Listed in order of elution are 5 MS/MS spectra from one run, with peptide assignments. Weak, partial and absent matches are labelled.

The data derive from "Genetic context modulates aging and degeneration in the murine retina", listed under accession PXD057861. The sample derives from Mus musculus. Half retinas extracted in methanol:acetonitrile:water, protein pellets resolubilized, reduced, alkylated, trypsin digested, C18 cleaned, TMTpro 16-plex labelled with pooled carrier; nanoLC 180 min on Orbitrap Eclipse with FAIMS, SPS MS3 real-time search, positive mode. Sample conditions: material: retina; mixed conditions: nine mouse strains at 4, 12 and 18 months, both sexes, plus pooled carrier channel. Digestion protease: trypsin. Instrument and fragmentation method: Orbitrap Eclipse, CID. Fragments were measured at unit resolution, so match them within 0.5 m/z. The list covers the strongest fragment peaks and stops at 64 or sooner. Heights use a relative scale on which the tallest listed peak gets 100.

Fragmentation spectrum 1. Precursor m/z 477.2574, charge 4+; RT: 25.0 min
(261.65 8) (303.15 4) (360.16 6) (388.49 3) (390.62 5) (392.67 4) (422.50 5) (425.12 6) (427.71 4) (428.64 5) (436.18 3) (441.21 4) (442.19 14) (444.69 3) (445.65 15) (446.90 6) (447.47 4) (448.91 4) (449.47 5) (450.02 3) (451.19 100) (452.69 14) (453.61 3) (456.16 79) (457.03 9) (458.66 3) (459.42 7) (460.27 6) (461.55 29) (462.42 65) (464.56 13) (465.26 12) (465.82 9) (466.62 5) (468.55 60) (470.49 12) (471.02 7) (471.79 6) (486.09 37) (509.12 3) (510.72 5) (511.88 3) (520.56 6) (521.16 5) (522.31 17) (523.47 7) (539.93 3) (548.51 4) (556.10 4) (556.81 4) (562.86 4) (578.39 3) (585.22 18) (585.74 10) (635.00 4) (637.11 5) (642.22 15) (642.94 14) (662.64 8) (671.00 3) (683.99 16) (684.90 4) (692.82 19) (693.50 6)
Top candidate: unassigned

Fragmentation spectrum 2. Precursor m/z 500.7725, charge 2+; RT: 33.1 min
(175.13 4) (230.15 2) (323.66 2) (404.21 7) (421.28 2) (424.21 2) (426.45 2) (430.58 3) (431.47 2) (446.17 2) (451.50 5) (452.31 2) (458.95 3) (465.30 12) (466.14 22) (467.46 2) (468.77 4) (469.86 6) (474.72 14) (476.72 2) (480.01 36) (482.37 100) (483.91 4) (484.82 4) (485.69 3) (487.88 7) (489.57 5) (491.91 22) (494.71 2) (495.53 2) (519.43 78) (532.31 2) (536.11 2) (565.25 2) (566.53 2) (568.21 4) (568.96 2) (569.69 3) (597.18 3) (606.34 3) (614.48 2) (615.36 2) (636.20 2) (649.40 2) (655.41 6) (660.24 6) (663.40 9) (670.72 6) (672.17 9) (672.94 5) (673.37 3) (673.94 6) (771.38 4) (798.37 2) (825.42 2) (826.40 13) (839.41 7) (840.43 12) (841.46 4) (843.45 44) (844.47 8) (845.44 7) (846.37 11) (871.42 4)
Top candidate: unknown

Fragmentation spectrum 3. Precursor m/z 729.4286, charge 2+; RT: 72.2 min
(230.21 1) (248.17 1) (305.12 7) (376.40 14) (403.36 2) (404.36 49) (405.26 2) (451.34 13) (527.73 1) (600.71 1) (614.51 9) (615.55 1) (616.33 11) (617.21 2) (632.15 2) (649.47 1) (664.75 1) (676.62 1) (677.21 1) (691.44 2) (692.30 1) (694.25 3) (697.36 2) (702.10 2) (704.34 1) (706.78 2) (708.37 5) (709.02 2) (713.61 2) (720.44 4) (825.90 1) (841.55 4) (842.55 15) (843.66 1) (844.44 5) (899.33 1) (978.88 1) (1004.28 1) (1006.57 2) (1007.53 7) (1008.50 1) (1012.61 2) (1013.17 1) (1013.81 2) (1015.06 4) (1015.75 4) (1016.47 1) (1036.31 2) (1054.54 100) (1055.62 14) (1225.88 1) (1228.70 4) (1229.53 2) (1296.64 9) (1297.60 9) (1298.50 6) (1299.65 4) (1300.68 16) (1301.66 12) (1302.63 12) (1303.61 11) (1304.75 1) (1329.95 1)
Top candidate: [TMTpro]-VPDDIYK[TMTpro] - about even, 40%
Marked peaks:
1054.54 y6
404.36 b1
842.55 y4
1055.62 y6 13C
376.40 a1
451.34 y1
616.33 b3
614.51 y2
1007.53 b6
844.44 b5
720.44 prec-H2O++
617.21 b3 13C
405.26 b1 13C
1008.50 b6 13C
843.66 y4 13C
615.55 y2 13C

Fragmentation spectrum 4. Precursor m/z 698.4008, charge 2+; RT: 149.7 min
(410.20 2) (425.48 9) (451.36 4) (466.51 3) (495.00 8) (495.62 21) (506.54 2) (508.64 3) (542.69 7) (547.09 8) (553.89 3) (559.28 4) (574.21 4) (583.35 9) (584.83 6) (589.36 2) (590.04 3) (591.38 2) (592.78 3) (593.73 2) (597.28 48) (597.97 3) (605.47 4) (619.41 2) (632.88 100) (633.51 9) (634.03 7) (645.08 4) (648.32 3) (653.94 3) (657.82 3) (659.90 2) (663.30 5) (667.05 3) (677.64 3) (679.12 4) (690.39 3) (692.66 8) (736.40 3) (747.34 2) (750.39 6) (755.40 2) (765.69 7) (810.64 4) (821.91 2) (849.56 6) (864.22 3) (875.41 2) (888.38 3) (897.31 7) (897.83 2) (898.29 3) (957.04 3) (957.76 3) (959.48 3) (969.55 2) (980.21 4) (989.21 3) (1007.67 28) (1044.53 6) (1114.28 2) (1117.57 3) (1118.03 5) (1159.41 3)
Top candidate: unknown

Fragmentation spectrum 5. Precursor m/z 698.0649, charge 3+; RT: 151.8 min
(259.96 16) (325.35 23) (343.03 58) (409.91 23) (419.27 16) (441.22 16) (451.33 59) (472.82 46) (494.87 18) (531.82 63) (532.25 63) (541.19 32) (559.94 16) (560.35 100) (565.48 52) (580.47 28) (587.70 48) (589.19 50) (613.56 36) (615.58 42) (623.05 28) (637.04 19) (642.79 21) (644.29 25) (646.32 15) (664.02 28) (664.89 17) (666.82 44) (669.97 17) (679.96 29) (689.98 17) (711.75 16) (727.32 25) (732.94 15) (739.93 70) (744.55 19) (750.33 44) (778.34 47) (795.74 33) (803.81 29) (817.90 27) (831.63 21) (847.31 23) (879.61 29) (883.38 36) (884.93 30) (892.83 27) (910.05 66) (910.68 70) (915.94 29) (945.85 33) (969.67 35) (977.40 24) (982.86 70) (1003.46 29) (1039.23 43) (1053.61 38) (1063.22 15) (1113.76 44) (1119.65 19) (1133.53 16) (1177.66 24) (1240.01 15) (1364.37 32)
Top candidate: no confident match